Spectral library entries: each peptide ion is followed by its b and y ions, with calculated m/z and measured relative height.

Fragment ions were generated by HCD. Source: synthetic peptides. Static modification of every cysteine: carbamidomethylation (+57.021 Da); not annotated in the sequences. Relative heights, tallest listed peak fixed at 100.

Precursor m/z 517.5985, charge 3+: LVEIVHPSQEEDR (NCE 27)
175.119 3 y1
213.160 16 b2
290.146 3 y2
342.202 4 b3
430.691 4 y7++
499.220 17 y8++
548.755 6 y9++
605.297 11 y10++
669.818 100 y11++
719.352 23 y12++
763.322 2 y6
860.374 34 y7
997.433 6 y8
1096.502 2 y9

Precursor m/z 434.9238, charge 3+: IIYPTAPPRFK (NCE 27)
147.113 2 y1
227.175 30 b2
322.698 20 y5++
358.216 4 y6++
390.239 3 b3
408.740 7 y7++
450.282 1 y3
457.266 100 y8++
538.798 50 y9++
547.335 13 y4
595.340 5 y10++
644.388 73 y5
659.376 1 b6
715.425 30 y6
816.473 35 y7
913.525 14 y8

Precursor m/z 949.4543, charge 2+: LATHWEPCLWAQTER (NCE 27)
175.119 6 y1
185.128 2 b2
423.235 18 b4
533.268 3 y4
580.779 2 y9++
604.305 8 y5
609.314 24 b5
738.357 50 b6
790.384 6 y6
806.870 42 y12++
857.394 25 y13++
892.912 7 y14++
903.468 2 y7
1063.499 3 y8
1108.524 3 b9
1160.552 100 y9
1289.594 55 y10
1294.604 2 b10
1365.641 2 b11
1475.674 50 y11
1723.790 2 b14

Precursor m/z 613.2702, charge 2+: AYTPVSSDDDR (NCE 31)
175.119 10 y1
235.108 42 b2
290.146 28 y2
336.155 18 b3
397.170 1 y7++
405.173 6 y3
445.696 53 y8++
496.220 21 y9++
520.200 3 y4
607.232 12 y5
694.264 63 y6
793.332 25 y7
890.385 100 y8
991.433 17 y9

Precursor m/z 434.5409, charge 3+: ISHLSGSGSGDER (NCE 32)
175.119 17 y1
201.123 4 b2
210.098 2 y3++
238.609 3 y4++
282.125 10 y5++
304.162 100 y2
338.182 36 b3
419.188 19 y3
451.266 8 b4
476.210 58 y4
538.298 4 b5
551.250 8 y11++
563.242 27 y5
564.252 6 b12++
594.766 2 y12++
595.320 6 b6
620.263 27 y6
682.352 4 b7
707.295 2 y7
739.373 5 b8
764.317 2 y8
851.349 5 y9
964.433 3 y10

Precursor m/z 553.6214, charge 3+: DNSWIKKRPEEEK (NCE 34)
147.113 55 y1
230.077 84 b2
276.155 50 y2
316.150 2 y5++
317.109 29 b3
394.201 9 y6++
405.198 7 y3
458.248 23 y7++
503.188 6 b4
514.785 9 b8++
522.296 62 y8++
578.838 80 y9++
616.273 2 b5
627.833 7 b10++
631.293 19 y5
671.878 64 y10++
692.354 33 b11++
715.394 100 y11++
756.876 25 b12++
772.415 5 y12++
787.394 11 y6
915.489 15 y7
1028.564 3 b8
1043.584 12 y8
1156.668 4 y9

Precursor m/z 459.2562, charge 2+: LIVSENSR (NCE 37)
175.119 12 y1
227.175 28 b2
262.151 4 y2
376.194 16 y3
505.237 8 y4
592.269 56 y5
691.337 100 y6
804.421 8 y7

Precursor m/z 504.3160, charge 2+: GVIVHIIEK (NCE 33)
147.113 47 y1
157.097 33 b2
270.181 47 b3
276.155 19 y2
320.195 31 y5++
369.250 4 b4
369.729 25 y6++
389.239 36 y3
426.271 35 y7++
475.805 4 y8++
502.324 38 y4
506.309 22 b5
619.393 20 b6
639.382 100 y5
732.477 7 b7
738.451 87 y6
851.535 62 y7
861.519 8 b8

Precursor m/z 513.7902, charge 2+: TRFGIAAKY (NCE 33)
182.081 8 y1
258.156 3 b2
310.176 18 y2
323.687 1 b6++
381.213 3 y3
423.253 2 b8++
452.250 2 y4
462.246 3 b4
575.330 14 b5
646.367 48 b6
717.404 100 b7
769.424 2 y7
845.499 13 b8

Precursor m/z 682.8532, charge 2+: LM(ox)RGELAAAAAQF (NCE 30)
166.086 7 y1
294.145 29 y2
365.182 8 y3
394.210 11 b7++
417.228 2 b3
429.729 60 b8++
436.219 3 y4
465.247 100 b9++
500.766 54 b10++
507.256 2 y5
536.284 7 b11++
578.293 2 y6
600.314 2 b12++
603.292 6 b5
716.376 8 b6
787.413 15 b7
858.450 26 b8
929.487 38 b9
1000.524 38 b10
1071.562 45 b11
1199.620 3 b12